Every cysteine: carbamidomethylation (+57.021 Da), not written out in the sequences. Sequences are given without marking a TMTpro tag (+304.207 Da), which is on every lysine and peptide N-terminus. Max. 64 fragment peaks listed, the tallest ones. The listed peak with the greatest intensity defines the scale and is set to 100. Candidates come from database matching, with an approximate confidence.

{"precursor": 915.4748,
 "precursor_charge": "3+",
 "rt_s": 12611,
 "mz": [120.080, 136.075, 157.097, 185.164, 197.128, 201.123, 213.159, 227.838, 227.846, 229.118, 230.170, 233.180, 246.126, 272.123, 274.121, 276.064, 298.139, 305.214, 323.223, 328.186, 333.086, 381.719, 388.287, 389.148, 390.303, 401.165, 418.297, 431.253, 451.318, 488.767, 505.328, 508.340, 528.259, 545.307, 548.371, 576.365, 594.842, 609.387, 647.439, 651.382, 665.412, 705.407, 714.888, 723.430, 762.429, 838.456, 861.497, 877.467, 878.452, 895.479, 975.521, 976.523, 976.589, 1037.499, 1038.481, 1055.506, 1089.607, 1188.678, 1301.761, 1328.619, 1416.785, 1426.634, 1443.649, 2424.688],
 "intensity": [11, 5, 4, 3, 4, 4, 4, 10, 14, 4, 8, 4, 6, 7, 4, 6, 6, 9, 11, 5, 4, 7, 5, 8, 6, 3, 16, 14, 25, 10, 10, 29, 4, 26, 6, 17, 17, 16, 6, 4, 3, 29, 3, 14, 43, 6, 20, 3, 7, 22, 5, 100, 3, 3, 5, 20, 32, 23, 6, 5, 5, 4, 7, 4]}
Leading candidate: ISAEGVDIVLDCLCGDNTGK [very high, 99%]
Mods: only the fixed ones; Theoretical neutral mass: 2743.4018 Da; Share of listed intensity explained: 75%; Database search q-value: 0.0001; Protein match: Synaptic vesicle membrane protein VAT-1 homolog-like (VAT1L, Q9HCJ6); Species: Homo sapiens; Neutral mass: 2743.403 Da
Labelled peaks:
  451.318 y1
  508.340 y2
  609.387 y3
  723.430 y4
  838.456 y5
  895.479 y6
  1055.506 y7
  528.259 y7++
  1328.619 y9
  1443.649 y10
  418.297 b1
  505.328 b2
  576.365 b3
  705.407 b4
  762.429 b5
  861.497 b6
  976.523 b7
  1089.607 b8
  1188.678 b9
  1301.761 b10
  1416.785 b11
  877.467 y6-H2O
  878.452 y6-NH3
  1037.499 y7-H2O
  1038.481 y7-NH3
  1426.634 y10-NH3
  390.303 a1
  548.371 a3
  157.097 internal GV
  185.164 internal IV-CO
  201.123 internal DI-CO
  213.159 internal IV
  229.118 internal DI
  246.126 internal CL-CO
  272.123 internal GVD
  274.121 internal CL
  276.064 internal DC
  328.186 internal VDI
  333.086 internal CGD
  389.148 internal LDC
  401.165 internal EGVD
  305.214 intact tag

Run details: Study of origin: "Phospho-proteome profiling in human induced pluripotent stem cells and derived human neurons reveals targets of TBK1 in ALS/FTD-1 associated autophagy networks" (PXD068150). Sample organism: Homo sapiens. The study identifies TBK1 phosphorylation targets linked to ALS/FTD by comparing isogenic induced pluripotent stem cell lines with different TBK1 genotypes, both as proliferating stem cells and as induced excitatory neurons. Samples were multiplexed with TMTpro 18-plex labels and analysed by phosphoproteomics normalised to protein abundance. Conditions of this sample: method: TMTpro 18-plex, Orbitrap HCD MS2. Proteins were subjected to digestion with trypsin. Fragmented by HCD.